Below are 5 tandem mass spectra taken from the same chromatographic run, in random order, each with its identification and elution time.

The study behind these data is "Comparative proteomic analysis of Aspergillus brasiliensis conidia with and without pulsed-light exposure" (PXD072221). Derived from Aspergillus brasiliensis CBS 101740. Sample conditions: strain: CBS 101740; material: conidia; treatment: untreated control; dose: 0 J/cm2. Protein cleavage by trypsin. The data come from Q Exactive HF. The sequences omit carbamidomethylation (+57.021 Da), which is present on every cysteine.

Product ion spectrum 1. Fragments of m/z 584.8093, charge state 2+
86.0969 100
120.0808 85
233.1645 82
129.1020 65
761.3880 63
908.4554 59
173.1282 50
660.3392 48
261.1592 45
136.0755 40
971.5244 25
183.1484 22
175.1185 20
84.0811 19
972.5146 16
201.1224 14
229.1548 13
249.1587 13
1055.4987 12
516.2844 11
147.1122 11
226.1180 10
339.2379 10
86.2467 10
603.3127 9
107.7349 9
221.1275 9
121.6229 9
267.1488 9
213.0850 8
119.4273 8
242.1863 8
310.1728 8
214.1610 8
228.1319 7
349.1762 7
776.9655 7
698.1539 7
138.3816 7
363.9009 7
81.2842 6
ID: IFFTGSANVGR (prob. 99%)
Ion assignments: imm L/I (86.0969), imm F (120.0808), a2 (233.1645), y8 (761.3880), y9 (908.4554), y7 (660.3392), b2 (261.1592), y1 (175.1185), y5 (516.2844), y6 (603.3127)
Recorded at 45.1 min

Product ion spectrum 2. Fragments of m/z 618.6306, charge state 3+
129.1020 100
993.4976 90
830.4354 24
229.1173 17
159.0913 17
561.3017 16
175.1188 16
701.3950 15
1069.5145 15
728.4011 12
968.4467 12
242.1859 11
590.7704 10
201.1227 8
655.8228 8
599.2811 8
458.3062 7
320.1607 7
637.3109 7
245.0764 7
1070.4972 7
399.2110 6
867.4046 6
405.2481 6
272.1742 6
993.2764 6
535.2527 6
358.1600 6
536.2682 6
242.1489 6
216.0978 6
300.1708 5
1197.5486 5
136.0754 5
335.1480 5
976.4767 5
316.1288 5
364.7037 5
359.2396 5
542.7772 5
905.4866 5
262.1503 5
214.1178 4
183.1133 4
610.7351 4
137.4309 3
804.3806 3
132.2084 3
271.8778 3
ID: IDEWLQTTTETHHSR (prob. 99%)
Ion assignments: b2 (229.1173), imm W (159.0913), y1 (175.1188), y8 (968.4467), y10-NH3++ (590.7704), a2 (201.1227), y11++ (655.8228), y10++ (599.2811), y5 (637.3109), y3 (399.2110), y7 (867.4046), y9++ (535.2527), b3 (358.1600), y4 (536.2682), y10 (1197.5486), y2 (262.1503), y13-H2O++ (804.3806)
Recorded at 27.0 min

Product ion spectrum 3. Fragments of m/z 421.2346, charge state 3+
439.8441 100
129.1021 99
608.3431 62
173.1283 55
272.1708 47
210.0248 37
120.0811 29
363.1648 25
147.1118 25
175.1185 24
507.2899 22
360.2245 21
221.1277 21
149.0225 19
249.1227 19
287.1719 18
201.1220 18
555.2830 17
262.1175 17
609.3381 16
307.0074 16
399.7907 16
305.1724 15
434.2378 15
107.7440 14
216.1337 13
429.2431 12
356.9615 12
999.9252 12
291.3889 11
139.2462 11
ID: SKAPNGVTFNVK (prob. 99%)
Ion assignments: y1-H2O (129.1021), y5 (608.3431), imm F (120.0811), TFN internal (363.1648), y1 (147.1118), y4 (507.2899), y3 (360.2245), b3 (287.1719), b6 (555.2830), b2 (216.1337)
Recorded at 21.1 min

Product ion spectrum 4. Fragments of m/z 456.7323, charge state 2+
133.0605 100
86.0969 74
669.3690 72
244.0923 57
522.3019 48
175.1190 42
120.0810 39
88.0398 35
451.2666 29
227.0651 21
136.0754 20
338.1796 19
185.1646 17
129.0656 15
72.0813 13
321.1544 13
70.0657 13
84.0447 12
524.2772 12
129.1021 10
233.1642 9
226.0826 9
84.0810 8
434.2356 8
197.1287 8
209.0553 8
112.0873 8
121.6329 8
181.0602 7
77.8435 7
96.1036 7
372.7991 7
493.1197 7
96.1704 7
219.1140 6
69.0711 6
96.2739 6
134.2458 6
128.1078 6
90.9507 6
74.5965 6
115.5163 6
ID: DQFALYR (prob. 99%)
Ion assignments: imm L/I (86.0969), y5 (669.3690), b2 (244.0923), y4 (522.3019), y1 (175.1190), imm F (120.0810), a1 (88.0398), y3 (451.2666), b2-NH3 (227.0651), imm Y (136.0754), y2 (338.1796), y2-NH3 (321.1544), imm Q-NH3 (84.0447), b2-H2O (226.0826), y3-NH3 (434.2356), imm R-NH3 (112.0873), FA internal (219.1140)
Recorded at 44.6 min

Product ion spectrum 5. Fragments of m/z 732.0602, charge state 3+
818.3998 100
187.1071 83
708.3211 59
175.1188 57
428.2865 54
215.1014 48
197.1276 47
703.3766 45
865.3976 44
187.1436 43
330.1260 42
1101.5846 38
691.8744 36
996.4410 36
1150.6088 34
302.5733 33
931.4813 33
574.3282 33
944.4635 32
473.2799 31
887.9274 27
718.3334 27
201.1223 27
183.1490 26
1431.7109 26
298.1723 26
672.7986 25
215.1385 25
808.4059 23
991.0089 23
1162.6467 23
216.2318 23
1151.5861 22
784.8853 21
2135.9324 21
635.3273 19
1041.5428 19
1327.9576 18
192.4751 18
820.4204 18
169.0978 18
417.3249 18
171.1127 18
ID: LTAGIVAHCGLGLLDETAAGVR (prob. 99%)
Ion assignments: y8 (818.3998), y1 (175.1188), b2-H2O (197.1276), y7 (703.3766), a2 (187.1436), y11 (1101.5846), b12 (1150.6088), y9 (931.4813), y6 (574.3282), y5 (473.2799), y14 (1431.7109), b2 (215.1385), y15++ (784.8853), y16++ (820.4204)
Recorded at 69.1 min